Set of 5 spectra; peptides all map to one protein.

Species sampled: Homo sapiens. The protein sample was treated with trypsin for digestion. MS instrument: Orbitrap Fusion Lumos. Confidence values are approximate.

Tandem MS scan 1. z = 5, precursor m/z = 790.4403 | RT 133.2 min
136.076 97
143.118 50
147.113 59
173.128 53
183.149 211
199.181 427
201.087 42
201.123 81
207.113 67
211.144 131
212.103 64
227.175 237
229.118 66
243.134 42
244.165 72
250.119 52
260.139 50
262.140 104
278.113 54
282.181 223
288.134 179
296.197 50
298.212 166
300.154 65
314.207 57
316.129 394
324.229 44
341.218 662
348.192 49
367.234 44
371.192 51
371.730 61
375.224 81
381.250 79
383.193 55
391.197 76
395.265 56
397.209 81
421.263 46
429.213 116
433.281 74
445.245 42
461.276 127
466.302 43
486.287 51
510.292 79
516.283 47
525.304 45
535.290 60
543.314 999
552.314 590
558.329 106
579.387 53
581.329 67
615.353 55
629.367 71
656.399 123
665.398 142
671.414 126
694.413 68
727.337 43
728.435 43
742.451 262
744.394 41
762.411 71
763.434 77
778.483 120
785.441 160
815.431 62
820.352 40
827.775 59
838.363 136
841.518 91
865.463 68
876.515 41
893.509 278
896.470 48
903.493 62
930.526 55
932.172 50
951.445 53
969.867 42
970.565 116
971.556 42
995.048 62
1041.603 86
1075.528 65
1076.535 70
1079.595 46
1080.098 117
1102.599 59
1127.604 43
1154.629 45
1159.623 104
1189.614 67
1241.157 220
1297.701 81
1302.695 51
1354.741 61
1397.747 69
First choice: LIAYPIAVEALSLIYNKDLLPNPPKTWEEIPALDK (almost certain)
Annotation: {"136.076": "Imm-Y", "147.113": "y1", "199.181": "a2", "227.175": "b2", "262.140": "y2", "282.181": "internal-PIA", "296.197": "internal-LSL-H2O", "298.212": "b3", "300.154": "internal-AVE", "314.207": "internal-LSL", "324.229": "internal-LLP", "348.192": "internal-IAY", "371.192": "internal-AVEA", "375.224": "y3", "381.250": "internal-PIAV", "391.197": "internal-IYN", "395.265": "internal-IPAL", "397.209": "internal-PALD", "433.281": "a4", "445.245": "internal-IAYP", "461.276": "b4", "510.292": "internal-PIAVE", "525.304": "y5-H2O", "543.314": "y5", "558.329": "b5", "581.329": "internal-PIAVEA", "656.399": "y6", "671.414": "b6", "742.451": "b7", "762.411": "y13++", "785.441": "y7", "827.775": "y21+++", "841.518": "b8", "865.463": "y22+++", "896.470": "y8-H2O", "932.172": "y24+++", "969.867": "y25+++", "970.565": "b9", "1041.603": "b10", "1102.599": "y19++", "1159.623": "y20++", "1241.157": "y21++", "1297.701": "y22++", "1397.747": "y24++"}

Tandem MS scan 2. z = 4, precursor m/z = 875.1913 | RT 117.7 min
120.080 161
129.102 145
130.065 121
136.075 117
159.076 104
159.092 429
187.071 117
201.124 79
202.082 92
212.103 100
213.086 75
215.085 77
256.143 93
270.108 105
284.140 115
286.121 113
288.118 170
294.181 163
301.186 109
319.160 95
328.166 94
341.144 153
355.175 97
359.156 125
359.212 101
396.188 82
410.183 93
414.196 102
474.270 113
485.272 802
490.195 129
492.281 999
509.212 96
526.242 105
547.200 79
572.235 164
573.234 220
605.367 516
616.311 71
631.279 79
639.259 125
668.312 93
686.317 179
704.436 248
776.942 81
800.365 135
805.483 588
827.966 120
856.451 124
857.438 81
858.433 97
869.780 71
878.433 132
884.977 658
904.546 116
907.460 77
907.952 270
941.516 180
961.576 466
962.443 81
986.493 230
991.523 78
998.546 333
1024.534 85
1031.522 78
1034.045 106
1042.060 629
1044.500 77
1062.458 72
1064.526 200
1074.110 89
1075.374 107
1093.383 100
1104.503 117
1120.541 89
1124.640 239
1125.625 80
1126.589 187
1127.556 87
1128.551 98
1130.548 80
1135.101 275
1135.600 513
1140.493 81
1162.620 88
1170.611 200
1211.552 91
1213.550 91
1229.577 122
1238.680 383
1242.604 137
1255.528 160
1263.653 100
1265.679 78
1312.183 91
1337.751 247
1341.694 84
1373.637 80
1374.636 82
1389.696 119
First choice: GETAMTINGPWAWSNIDTSKVNYGVTVLPTFK (almost certain)
Annotation: {"120.080": "Imm-F", "129.102": "y1-H2O", "136.075": "Imm-Y", "159.076": "a2", "159.092": "Imm-W", "187.071": "b2", "201.124": "internal-VT", "202.082": "internal-SN", "256.143": "internal-PW-CO", "270.108": "b3-H2O", "284.140": "internal-PW", "288.118": "b3", "294.181": "y2", "341.144": "b4-H2O", "355.175": "internal-PWA", "359.156": "b4", "474.270": "y4-H2O", "490.195": "b5", "492.281": "y4", "573.234": "b6-H2O", "605.367": "y5", "686.317": "b7-H2O", "704.436": "y6", "776.942": "y14++", "800.365": "b8-H2O", "805.483": "y7", "884.977": "y16++", "904.546": "y8", "941.516": "y17++", "961.576": "y9", "998.546": "y18++", "1042.060": "y19++", "1124.640": "y10", "1126.589": "y20-NH3++", "1130.548": "b21++", "1135.101": "y20++", "1135.600": "y20++ isotope", "1170.611": "y21++", "1211.552": "b12-H2O", "1229.577": "b12", "1238.680": "y11", "1263.653": "y22++", "1312.183": "y23++", "1337.751": "y12"}

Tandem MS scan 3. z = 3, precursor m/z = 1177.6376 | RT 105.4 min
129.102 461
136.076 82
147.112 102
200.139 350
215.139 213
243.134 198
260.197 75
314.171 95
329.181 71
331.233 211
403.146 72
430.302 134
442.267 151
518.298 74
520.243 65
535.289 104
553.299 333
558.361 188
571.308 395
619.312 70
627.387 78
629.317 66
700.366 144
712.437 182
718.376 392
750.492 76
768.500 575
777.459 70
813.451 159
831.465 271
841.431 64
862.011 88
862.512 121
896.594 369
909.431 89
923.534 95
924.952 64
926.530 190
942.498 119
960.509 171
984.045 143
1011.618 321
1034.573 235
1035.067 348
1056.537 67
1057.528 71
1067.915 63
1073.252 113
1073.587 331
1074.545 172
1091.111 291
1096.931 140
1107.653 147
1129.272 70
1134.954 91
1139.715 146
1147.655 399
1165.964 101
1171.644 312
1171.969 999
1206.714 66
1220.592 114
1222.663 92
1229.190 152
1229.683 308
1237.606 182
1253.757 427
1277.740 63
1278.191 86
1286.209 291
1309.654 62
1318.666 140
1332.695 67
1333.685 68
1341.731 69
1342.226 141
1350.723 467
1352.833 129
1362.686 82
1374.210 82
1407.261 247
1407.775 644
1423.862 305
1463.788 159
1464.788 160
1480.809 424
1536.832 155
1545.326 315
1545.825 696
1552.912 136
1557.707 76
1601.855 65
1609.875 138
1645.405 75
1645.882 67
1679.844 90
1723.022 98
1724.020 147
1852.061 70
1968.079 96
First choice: ELAKEFLENYLLTDEGLEAVNKDKPLGAVALK (almost certain)
Annotation: {"129.102": "y1-H2O", "136.076": "Imm-Y", "147.112": "y1", "200.139": "internal-AK", "215.139": "a2", "243.134": "b2", "260.197": "y2", "314.171": "b3", "329.181": "internal-AKE", "331.233": "y3", "403.146": "internal-TDEG", "430.302": "y4", "442.267": "b4", "518.298": "internal-KEFL", "520.243": "internal-LENY", "553.299": "b5-H2O", "558.361": "y6", "571.308": "b5", "619.312": "b10++", "627.387": "y12++", "700.366": "b6-H2O", "712.437": "y14++", "718.376": "b6", "768.500": "y8", "813.451": "b7-H2O", "831.465": "b7", "862.011": "y17++", "862.512": "y17++ isotope", "896.594": "y9", "924.952": "b16-NH3++", "926.530": "y18++", "942.498": "b8-H2O", "960.509": "b8", "984.045": "y19++", "1011.618": "y10", "1034.573": "y20++", "1035.067": "y20++ isotope", "1056.537": "b9-H2O", "1057.528": "b9-NH3", "1073.252": "y29+++", "1073.587": "y29+++ isotope", "1074.545": "b9", "1091.111": "y21++", "1096.931": "y30+++", "1139.715": "y11", "1147.655": "y22++", "1171.644": "p-H2O+++", "1171.969": "p-NH3+++", "1220.592": "b10-NH3", "1229.190": "y23++", "1229.683": "y23++ isotope", "1237.606": "b10", "1253.757": "y12", "1286.209": "y24++", "1309.654": "b23-NH3++", "1332.695": "b11-H2O", "1333.685": "b11-NH3", "1341.731": "y25-H2O++", "1342.226": "y25-NH3++", "1350.723": "y25++", "1352.833": "y13", "1407.261": "y26++", "1423.862": "y14", "1463.788": "b12", "1464.788": "b12 isotope", "1480.809": "y27++", "1536.832": "y28-NH3++", "1545.326": "y28++", "1545.825": "y28++ isotope", "1552.912": "y15", "1679.844": "b14", "1723.022": "y17", "1724.020": "y17 isotope", "1852.061": "y18"}

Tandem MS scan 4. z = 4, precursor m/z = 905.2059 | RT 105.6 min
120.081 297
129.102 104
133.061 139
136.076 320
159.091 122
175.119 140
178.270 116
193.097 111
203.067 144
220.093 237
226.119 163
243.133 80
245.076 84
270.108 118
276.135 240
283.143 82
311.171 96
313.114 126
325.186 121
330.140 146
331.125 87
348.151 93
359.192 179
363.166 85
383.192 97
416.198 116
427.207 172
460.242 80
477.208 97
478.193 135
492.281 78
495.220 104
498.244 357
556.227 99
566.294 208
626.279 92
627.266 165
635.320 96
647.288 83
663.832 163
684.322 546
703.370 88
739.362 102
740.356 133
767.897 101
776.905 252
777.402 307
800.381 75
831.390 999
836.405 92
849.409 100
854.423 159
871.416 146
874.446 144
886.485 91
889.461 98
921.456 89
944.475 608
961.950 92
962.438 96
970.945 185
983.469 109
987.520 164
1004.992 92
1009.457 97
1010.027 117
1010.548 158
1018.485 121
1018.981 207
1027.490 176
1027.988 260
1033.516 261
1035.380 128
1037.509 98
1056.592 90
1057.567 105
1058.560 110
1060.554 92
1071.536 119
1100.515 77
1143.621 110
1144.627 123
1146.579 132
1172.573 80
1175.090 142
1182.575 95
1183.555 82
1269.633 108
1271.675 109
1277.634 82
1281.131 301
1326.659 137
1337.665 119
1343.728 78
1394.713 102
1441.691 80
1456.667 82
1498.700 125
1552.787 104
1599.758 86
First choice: VTVEHPDKLEEKFPQVAATGDGPDIIFWAHDR (almost certain)
Annotation: {"120.081": "Imm-F", "159.091": "Imm-W", "175.119": "y1", "226.119": "internal-PQ", "243.133": "internal-LE", "270.108": "internal-DGP", "325.186": "internal-PQV", "331.125": "internal-TGDG", "383.192": "internal-GPDI", "416.198": "y6++", "427.207": "y3", "498.244": "y4", "566.294": "b5", "635.320": "y10++", "663.832": "y11++", "684.322": "y5", "703.370": "b12++", "767.897": "b13-H2O++", "776.905": "b13++", "777.402": "b13++ isotope", "800.381": "y14++", "831.390": "y6", "854.423": "b24+++", "871.416": "y16++", "889.461": "b15++", "944.475": "y7", "1010.027": "b18++", "1033.516": "y19++", "1057.567": "y8", "1060.554": "b19++", "1146.579": "b21++", "1172.573": "y9", "1175.090": "b22++", "1269.633": "y10", "1277.634": "b11", "1281.131": "b24++", "1326.659": "y11", "1337.665": "b25++", "1441.691": "y12", "1498.700": "y13", "1552.787": "b13", "1599.758": "y14"}

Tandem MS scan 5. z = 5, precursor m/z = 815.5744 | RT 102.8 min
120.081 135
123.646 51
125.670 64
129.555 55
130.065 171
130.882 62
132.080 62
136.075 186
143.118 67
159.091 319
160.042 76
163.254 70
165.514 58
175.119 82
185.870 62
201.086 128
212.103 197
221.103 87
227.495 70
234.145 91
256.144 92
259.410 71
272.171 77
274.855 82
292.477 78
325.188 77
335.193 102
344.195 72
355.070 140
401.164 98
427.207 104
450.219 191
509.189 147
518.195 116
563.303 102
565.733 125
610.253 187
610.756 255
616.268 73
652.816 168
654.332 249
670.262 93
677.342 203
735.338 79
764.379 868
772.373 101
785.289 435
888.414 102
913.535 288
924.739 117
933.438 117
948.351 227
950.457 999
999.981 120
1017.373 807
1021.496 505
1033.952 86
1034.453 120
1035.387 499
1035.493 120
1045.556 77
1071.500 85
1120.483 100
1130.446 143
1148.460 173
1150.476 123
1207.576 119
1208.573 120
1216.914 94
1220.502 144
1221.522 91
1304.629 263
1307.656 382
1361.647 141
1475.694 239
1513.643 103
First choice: HMNADTDYSIAEAAFNKGETAM[+15.9949]TINGPWAWSNIDTSK (almost certain)
Annotation: {"120.081": "Imm-F", "136.075": "Imm-Y", "201.086": "internal-AE", "234.145": "y2", "335.193": "y3", "450.219": "y4", "509.189": "b9-H2O++", "518.195": "b9++", "563.303": "y5", "565.733": "b10-H2O++", "610.253": "b11++", "610.756": "b11++ isotope", "652.816": "y11++", "670.262": "b6", "677.342": "y6", "764.379": "y7", "785.289": "b7", "933.438": "y8-NH3", "948.351": "b8", "950.457": "y8", "1017.373": "b9-H2O", "1021.496": "y9", "1035.387": "b9", "1130.446": "b10-H2O", "1148.460": "b10", "1207.576": "y10", "1208.573": "y10 isotope", "1304.629": "y11", "1361.647": "y12", "1475.694": "y13"}

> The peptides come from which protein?
Maltose/maltodextrin-binding periplasmic protein (malE, P0AEX9, Escherichia coli).

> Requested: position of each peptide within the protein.
VTVEHPDKLEEKFPQVAATGDGPDIIFWAHDR (61-92), LIAYPIAVEALSLIYNKDLLPNPPKTWEEIPALDK (129-163), HMNADTDYSIAEAAFNKGETAMTINGPWAWSNIDTSK (229-265), GETAMTINGPWAWSNIDTSKVNYGVTVLPTFK (246-277), ELAKEFLENYLLTDEGLEAVNKDKPLGAVALK (300-331).

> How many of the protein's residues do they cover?
148 of 396 residues, which is 37%.